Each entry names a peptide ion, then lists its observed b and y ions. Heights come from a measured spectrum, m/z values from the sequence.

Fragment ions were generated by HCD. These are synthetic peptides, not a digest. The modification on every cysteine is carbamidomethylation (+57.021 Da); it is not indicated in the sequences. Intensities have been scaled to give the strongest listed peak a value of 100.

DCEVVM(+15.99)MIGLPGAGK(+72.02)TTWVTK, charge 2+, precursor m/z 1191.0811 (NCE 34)
	147.113 / 10.45 y1
	533.308 / 9.98 y4
	634.356 / 7.23 y5
	735.404 / 14.64 y6
	992.541 / 7.51 y8
	1217.652 / 100.00 y11
	1387.758 / 31.67 y13
	1500.842 / 6.78 y14
	1631.883 / 7.39 y15

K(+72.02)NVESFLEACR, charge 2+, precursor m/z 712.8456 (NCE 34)
	175.119 / 47.49 y1
	315.166 / 100.00 b2
	414.235 / 45.95 b3
	543.277 / 4.99 b4
	630.309 / 3.91 b5

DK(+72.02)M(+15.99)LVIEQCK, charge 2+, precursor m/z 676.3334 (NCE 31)
	147.113 / 20.87 y1
	316.150 / 100.00 b2
	388.702 / 13.40 y6(2+)
	463.186 / 61.28 b3
	576.270 / 22.41 b4
	675.338 / 12.45 b5
	677.329 / 1.92 y5
	1036.517 / 0.91 y8
	1045.523 / 1.28 b8

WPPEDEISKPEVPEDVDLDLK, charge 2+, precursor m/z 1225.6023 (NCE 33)
	147.113 / 15.22 y1
	260.197 / 37.43 y2
	284.139 / 23.91 b2
	375.224 / 22.64 y3
	381.192 / 6.49 b3
	488.308 / 27.98 y4
	510.235 / 3.71 b4
	603.335 / 23.29 y5
	625.262 / 3.41 b5
	702.403 / 25.07 y6
	754.304 / 13.61 b6
	817.430 / 12.29 y7
	867.388 / 12.63 b7
	954.420 / 4.15 b8
	1043.526 / 99.80 y9
	1082.515 / 26.05 b9
	1084.036 / 10.90 y19(2+)
	1132.563 / 54.25 y20(2+)
	1142.594 / 17.50 y10
	1271.637 / 5.82 y11
	1368.689 / 100.00 y12
	1407.679 / 13.22 b12
	1496.784 / 10.68 y13
	1583.816 / 20.81 y14
	1696.900 / 5.69 y15
	1825.943 / 5.25 y16
	1940.970 / 3.32 y17

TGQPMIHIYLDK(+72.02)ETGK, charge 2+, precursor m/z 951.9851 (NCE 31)
	147.113 / 64.70 y1
	204.134 / 52.54 y2
	287.135 / 47.90 b3
	305.182 / 44.70 y3
	384.188 / 52.93 b4
	434.225 / 15.01 y4
	515.228 / 24.98 b5
	628.312 / 15.77 b6
	634.341 / 73.88 y5
	749.368 / 36.30 y6
	765.371 / 100.00 b7
	808.921 / 34.89 y13(2+)
	878.455 / 49.27 b8
	1025.515 / 22.78 y8
	1041.519 / 20.62 b9
	1138.599 / 18.68 y9
	1275.658 / 64.75 y10